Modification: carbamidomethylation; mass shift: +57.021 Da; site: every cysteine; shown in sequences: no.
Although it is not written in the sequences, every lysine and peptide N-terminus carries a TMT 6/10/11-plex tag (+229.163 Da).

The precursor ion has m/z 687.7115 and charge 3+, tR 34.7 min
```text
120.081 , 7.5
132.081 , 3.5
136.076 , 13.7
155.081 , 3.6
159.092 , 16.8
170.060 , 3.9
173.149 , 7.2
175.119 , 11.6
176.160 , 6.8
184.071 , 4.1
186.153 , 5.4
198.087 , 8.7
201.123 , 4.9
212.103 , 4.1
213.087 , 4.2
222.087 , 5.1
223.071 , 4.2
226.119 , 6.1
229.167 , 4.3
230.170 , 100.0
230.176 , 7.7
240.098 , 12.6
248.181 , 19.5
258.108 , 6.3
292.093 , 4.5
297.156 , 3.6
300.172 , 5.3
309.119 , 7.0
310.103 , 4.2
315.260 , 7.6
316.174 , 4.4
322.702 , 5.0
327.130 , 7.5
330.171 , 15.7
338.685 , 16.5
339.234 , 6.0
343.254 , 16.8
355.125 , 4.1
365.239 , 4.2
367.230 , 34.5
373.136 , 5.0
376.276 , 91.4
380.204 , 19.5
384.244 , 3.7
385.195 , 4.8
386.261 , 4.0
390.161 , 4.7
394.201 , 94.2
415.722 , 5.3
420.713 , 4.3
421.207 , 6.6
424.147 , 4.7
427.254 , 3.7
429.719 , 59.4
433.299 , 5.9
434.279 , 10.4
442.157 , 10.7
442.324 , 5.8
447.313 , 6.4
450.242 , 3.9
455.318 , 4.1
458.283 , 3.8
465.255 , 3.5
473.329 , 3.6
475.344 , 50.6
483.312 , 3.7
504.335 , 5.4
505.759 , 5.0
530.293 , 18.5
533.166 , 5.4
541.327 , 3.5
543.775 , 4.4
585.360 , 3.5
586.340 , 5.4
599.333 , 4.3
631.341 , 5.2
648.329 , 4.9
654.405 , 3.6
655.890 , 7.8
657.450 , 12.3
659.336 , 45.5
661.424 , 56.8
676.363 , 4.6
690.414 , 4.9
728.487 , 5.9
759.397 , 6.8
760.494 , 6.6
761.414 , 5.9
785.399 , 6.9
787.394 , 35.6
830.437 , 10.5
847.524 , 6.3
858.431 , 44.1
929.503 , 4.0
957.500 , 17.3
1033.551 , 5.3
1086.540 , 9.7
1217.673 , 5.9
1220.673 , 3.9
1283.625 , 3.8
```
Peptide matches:
  HYEQAVEQSVWVK | secure, 99%
PTMs: only the fixed ones | Elemental formula: C89[13C]8H147N21[15N]2O26 | Theoretical neutral mass: 2060.1097 Da | Error: +1.5 ppm | Share of listed intensity explained: 65% | Bonds covered: 12 of 12 | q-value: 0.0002 | Organism: Rattus norvegicus | Order taken from the database: none
Peaks accounted for:
136.076  Imm-Y
159.092  Imm-W
230.170  whole tag
240.098  int EQ-H2O
258.108  int EQ
322.702  y3-NH3^2
330.171  b3^2
339.234  a1
367.230  b1
376.276  y1
385.195  b4-H2O^2
394.201  b4^2
420.713  b5-H2O^2
421.207  b5-NH3^2
429.719  b5^2
475.344  y2
530.293  b2
543.775  b7^2
631.341  a3
659.336  b3
661.424  y3
759.397  a4
760.494  y4
787.394  b4
830.437  a5
847.524  y5
858.431  b5
929.503  a6
957.500  b6
1086.540  b7
1283.625  b9-H2O

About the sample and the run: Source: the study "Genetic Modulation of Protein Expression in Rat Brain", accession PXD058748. Organism: Rattus norvegicus. Recorded for this sample: material: whole brain. The peptides come from proteins digested with trypsin. Recorded with HCD fragmentation (instrument: Orbitrap Fusion).